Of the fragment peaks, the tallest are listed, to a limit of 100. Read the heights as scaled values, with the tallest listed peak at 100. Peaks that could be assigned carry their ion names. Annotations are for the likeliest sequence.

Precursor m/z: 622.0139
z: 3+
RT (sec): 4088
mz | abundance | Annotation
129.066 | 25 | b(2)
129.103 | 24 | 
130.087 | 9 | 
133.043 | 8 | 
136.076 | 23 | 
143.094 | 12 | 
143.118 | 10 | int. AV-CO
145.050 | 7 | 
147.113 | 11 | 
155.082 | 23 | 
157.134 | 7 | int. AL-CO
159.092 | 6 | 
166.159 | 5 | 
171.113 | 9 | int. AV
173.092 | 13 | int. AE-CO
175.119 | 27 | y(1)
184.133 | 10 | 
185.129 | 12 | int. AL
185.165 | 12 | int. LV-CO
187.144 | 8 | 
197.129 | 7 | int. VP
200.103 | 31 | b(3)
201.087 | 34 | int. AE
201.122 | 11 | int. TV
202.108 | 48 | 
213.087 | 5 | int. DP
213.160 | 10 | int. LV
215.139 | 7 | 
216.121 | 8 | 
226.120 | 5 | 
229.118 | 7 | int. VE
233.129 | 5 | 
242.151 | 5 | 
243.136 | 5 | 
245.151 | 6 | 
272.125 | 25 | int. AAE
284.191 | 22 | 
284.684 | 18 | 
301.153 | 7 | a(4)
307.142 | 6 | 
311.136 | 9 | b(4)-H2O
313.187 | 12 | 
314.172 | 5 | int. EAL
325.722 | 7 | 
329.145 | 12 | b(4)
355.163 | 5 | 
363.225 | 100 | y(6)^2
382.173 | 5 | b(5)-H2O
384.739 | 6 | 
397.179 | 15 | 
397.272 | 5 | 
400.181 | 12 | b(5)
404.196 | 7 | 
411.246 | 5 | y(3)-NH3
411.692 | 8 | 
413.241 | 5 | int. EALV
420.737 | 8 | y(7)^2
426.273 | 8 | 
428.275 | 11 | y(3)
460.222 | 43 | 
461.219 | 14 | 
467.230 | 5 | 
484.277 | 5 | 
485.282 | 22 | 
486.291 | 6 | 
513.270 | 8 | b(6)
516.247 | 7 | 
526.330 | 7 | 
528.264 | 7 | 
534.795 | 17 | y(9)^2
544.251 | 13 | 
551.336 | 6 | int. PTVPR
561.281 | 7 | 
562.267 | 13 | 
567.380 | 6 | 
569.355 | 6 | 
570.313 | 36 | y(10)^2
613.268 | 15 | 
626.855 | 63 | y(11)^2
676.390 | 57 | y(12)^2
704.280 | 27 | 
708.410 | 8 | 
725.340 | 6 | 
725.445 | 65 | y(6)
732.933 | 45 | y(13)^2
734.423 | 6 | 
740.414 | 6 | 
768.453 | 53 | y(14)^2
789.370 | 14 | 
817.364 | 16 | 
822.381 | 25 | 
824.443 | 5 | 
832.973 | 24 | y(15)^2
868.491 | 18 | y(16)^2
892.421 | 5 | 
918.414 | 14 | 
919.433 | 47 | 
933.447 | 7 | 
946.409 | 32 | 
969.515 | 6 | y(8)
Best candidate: GAAEALVLAVEDPTVPRR
Certainty: almost certain, 99%
Modifications: none
Molecular formula: C81H138N24O26
Precursor error: -0.8 ppm
Share of listed intensity explained: 52%
Bonds covered: 13 of 17
Protein match: DUF1995 domain-containing protein (Esi_0006_0071, D8LQF1)
Residues: 193-210
Measured neutral mass: 1863.020 Da

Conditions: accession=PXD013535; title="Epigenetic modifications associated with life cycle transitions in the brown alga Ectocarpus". The specimen is from Ectocarpus siliculosus. Conditions of this sample: strain: Ec32; material: histones from isolated nuclei; extract: acid-extracted histones, SDS-PAGE gel band, protease digest. Digestion enzyme: trypsin. Spectra were acquired by HCD fragmentation; the instrument was Q Exactive HF-X.